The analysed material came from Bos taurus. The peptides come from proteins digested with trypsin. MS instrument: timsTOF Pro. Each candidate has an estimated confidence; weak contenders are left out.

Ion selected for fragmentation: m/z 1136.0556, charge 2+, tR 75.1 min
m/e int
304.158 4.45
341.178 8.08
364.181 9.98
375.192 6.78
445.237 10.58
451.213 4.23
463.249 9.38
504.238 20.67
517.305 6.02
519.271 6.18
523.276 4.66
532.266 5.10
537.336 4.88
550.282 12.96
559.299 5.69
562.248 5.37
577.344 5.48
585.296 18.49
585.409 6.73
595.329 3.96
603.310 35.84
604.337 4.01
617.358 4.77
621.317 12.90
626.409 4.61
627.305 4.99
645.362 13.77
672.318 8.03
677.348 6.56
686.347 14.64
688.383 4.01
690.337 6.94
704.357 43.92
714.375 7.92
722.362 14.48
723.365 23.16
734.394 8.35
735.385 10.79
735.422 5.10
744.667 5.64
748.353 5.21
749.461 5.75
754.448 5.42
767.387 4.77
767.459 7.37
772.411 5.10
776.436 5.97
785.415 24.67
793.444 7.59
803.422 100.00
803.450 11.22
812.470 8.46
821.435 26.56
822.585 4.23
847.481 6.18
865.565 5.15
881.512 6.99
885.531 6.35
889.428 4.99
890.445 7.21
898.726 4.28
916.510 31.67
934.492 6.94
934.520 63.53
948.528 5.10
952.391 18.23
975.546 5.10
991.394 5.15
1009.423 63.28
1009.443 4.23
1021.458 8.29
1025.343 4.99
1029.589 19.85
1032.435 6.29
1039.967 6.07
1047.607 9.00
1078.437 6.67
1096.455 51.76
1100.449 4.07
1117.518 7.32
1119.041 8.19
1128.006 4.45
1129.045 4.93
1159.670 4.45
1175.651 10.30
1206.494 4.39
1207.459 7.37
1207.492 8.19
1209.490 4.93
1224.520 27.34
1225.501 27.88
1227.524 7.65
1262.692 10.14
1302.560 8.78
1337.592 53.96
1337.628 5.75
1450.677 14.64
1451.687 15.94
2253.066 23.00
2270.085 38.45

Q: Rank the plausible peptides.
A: SIYVSATVILQSGSDM(+15.99)VEAER - 0.99

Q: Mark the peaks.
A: y2 at 304.158 | y3 at 375.192 | y4 at 504.238 | y5 at 603.310 | y8 at 952.391 | y9 at 1009.423 | y10 at 1096.455 | y11 at 1224.520 | y12 at 1337.592 | y13 at 1450.677 | b3 at 364.181 | b4 at 463.249 | b5 at 550.282 | b6 at 621.317 | b7 at 722.362 | b8 at 821.435 | b9 at 934.520 | b10 at 1047.607 | b11 at 1175.651 | b12 at 1262.692 | y5-H2O at 585.296 | y6-CH4SO at 686.347 | y9-H2O at 991.394 | y10-H2O at 1078.437 | y11-H2O at 1206.494 | y11-NH3 at 1207.492 | b4-H2O at 445.237 | b5-H2O at 532.266 | b7-H2O at 704.357 | b8-H2O at 803.422 | b9-H2O at 916.510 | b10-H2O at 1029.589 | a8 at 793.444 | y13 isotope at 1451.687

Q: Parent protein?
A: Complement C3 (C3, Q2UVX4), residues 322 to 342.

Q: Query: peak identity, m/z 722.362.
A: At m/z 722.362 the ion is b7, which denotes the first 7 residues (SIYVSAT), charge 1+.

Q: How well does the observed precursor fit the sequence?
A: Expected m/z 1136.0623; deviation -5.9 ppm.